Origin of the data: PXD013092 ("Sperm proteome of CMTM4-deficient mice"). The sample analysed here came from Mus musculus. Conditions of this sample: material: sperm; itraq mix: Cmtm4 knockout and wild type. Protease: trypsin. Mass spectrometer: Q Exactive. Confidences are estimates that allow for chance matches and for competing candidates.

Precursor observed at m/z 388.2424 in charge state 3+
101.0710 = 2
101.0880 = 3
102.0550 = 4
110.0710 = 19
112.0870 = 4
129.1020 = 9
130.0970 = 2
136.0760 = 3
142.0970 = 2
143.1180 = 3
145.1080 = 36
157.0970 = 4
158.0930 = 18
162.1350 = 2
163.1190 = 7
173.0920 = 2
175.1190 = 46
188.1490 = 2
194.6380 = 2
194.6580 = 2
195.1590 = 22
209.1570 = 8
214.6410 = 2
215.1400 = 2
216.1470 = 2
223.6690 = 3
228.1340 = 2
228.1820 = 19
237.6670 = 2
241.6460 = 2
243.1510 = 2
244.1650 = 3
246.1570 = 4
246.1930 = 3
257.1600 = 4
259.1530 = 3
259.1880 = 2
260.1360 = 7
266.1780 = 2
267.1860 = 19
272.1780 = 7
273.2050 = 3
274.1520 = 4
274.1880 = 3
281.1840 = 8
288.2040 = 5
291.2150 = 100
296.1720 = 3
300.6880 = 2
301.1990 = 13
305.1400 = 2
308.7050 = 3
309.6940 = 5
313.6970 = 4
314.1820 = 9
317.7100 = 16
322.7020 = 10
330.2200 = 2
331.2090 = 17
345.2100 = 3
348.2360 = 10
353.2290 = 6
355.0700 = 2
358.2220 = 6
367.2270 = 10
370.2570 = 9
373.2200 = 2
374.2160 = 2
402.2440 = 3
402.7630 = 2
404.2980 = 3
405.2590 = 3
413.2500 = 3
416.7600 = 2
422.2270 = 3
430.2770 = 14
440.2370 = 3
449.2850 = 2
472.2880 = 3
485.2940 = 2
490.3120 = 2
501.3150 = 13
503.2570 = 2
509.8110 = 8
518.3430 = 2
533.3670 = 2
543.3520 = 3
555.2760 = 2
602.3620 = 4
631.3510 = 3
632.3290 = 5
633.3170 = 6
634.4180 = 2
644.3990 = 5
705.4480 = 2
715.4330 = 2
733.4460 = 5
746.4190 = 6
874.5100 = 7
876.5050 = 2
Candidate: [+144.1021]-K[+144.1021]GSTAVGVR - firm
Elemental formula: C44[13C]6H91N15[15N]2O14 | Theoretical neutral mass: 1161.7073 Da | Error: -1.7 ppm | Share of listed intensity explained: 37% | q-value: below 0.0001 | Protein: Proteasome subunit alpha type-7 (Psma7, Q9Z2U0) | Observed mass: 1161.705 Da
Annotated peaks: 175.1190 = y1; 145.1080 = cleaved tag; 158.0930 = y1-NH3; 331.2090 = y3; 430.2770 = y4; 501.3150 = y5; 322.7020 = b4-H2O 2+; 367.2270 = b5 2+; 314.1820 = y3-NH3; 209.1570 = b1 2+; 281.1840 = b3 2+; 272.1780 = b3-H2O 2+; 746.4190 = y8; 358.2220 = b5-H2O 2+; 644.3990 = b4-H2O; 733.4460 = b5; 112.0870 = imm(R-NH3); 602.3620 = y6; 257.1600 = y2-NH3; 413.2500 = y4-NH3; 274.1880 = y2; 543.3520 = b3-H2O; 237.6670 = b2 2+; 715.4330 = b5-H2O; 533.3670 = a3; 228.1340 = int AVG; 705.4480 = a5; 416.7600 = b6 2+